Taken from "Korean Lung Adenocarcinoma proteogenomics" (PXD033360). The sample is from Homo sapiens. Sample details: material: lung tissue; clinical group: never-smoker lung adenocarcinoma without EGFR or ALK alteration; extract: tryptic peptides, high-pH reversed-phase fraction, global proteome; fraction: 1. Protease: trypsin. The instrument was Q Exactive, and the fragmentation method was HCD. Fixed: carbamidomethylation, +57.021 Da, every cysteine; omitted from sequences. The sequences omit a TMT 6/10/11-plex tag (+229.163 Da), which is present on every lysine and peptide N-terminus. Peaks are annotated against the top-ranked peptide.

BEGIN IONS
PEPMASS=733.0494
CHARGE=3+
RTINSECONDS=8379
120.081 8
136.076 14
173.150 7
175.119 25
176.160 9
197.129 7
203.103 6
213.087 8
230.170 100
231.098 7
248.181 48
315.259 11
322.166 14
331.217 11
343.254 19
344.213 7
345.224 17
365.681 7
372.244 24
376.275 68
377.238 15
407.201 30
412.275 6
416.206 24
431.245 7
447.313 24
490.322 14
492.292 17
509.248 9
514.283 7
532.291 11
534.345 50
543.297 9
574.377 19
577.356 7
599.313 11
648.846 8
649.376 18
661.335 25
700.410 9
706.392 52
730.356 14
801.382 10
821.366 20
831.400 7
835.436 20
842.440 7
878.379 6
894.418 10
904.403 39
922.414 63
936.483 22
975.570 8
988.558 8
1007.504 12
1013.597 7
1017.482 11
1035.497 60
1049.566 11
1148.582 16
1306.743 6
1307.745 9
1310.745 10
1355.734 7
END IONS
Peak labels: {"y1": 376.275, "y2": 447.313, "y3": 534.345, "y4": 649.376, "y5": 706.392, "y6": 835.436, "y7": 936.483, "y8": 1049.566, "b1": 344.213, "b2": 431.245, "b3": 532.291, "b4": 661.335, "b5": 821.366, "b6": 922.414, "b7": 1035.497, "b8": 1148.582, "b3-H2O": 514.283, "b6-H2O": 904.403, "b7-H2O": 1017.482, "a6": 894.418, "a7": 1007.504, "int. TE-CO": 203.103, "int. TE-H2O": 213.087, "int. TE": 231.098, "tag ion": 230.170}
Candidates, best first:
#1 NSTECTLILTEGDSAK [99%]
Monoisotopic mass: 2196.1350 Da
Matched intensity: 57%
Backbone bonds with an ion: 15 of 15
Organism: Homo sapiens
Measured neutral mass: 2196.126 Da